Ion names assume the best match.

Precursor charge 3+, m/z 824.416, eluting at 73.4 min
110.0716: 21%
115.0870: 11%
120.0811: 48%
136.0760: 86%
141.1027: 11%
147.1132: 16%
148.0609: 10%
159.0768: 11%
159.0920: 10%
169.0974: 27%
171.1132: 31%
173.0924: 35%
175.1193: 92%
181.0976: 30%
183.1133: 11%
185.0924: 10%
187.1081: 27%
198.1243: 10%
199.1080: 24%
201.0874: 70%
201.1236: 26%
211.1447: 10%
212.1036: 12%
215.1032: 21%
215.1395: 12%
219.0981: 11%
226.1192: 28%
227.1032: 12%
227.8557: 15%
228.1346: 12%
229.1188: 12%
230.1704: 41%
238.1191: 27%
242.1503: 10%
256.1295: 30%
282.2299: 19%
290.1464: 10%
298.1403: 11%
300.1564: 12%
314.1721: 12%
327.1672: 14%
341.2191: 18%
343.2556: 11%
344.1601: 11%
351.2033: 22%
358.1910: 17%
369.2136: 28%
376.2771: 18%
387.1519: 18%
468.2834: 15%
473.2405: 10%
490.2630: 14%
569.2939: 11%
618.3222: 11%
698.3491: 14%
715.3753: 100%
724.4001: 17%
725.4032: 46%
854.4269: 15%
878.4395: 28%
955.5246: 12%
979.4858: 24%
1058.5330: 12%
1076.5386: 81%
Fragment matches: {"y(1) +R": 175.12, "y(2) +D": 290.15, "y(4) +TV": 490.26, "y(5) +Q": 618.32, "y(6) +P": 715.38, "y(6)^2": 358.19, "y(7) +Y": 878.44, "y(8) +T": 979.49, "y(9) +P": 1076.54, "b(2) +AE": 201.09, "b(3) +L": 314.17, "b(6) +PAS": 569.29, "y(4)-NH3": 473.24, "y(6)-NH3": 698.35, "y(9)-H2O": 1058.53, "a(2)": 173.09, "PA-CO internal": 141.10, "AS internal": 159.08, "PA internal": 169.10, "PT-CO internal": 171.11, "PT-H2O internal": 181.10, "SL-H2O internal": 183.11, "DV-CO internal": 187.11, "PQ-CO internal": 198.12, "PT internal": 199.11, "SL internal": 201.12, "LP internal": 211.14, "DV internal": 215.10, "PQ internal": 226.12, "EP internal": 227.10, "VE internal": 229.12, "PAS-H2O internal": 238.12, "PAS internal": 256.13, "PQT internal": 327.17, "LPAS internal": 369.21, "GDVD internal": 387.15, "PASLV internal": 468.28, "imm(Y)": 136.08}
Interpretation: AELPASLVGDVDVEPTYPQTVDR
Assignment confidence: near certain
Bond coverage: 11 of 22; From protein: Large ribosomal subunit protein mL64 (CRIF, Q9VP13); Residues: 27-49; Species: Drosophila melanogaster

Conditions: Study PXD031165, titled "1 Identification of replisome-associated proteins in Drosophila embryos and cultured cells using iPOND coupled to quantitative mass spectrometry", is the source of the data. Species of origin: Drosophila melanogaster. The peptides come from proteins digested with trypsin. Ions fragmented via HCD.